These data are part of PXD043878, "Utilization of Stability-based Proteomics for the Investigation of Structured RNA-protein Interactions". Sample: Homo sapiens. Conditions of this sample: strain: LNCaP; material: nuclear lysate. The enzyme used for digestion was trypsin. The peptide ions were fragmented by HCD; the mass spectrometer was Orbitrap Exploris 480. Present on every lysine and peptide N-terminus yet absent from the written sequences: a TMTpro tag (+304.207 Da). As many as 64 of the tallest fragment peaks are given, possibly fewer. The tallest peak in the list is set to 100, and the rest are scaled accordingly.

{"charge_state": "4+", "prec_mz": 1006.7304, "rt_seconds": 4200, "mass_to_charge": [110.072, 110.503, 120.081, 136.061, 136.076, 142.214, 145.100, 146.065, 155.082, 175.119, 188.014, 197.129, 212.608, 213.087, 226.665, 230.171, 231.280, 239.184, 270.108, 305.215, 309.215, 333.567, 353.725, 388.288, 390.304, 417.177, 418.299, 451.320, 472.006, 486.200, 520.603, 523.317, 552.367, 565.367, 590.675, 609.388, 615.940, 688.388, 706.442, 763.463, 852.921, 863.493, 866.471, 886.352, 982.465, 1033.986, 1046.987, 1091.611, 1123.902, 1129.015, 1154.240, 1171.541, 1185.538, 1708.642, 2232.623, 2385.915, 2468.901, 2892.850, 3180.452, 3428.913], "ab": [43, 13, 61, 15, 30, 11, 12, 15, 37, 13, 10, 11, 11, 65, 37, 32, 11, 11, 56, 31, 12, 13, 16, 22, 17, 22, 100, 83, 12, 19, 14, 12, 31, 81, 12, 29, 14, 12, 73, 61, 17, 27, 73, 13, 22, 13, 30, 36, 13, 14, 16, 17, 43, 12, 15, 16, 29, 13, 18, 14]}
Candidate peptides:
  LFPNSLDQTDMHGDSEYNIM(ox)FGPDICGPGTK 0.45
  LFPNSLDQTDM(ox)HGDSEYNIMFGPDICGPGTK 0.45
These differ only in where the modification sits.
Protein match: Calreticulin (CALR, P27797) | Residues: 112-142 | Species: Homo sapiens | Precursor neutral mass: 4022.892 Da
Assigned peaks (top candidate): 451.320 y1; 552.367 y2; 609.388 y3; 706.442 y4; 353.725 y4++; 763.463 y5; 866.471 y6; 418.299 b1; 565.367 b2; 863.493 b5; 1091.611 b7; 390.304 a1; 155.082 internal-GP; 213.087 internal-PD; 270.108 internal-GPD; 417.177 internal-FGPD; 486.200 internal-PDICG; 110.072 imm(H); 120.081 imm(F); 136.076 imm(Y); 305.215 cleaved tag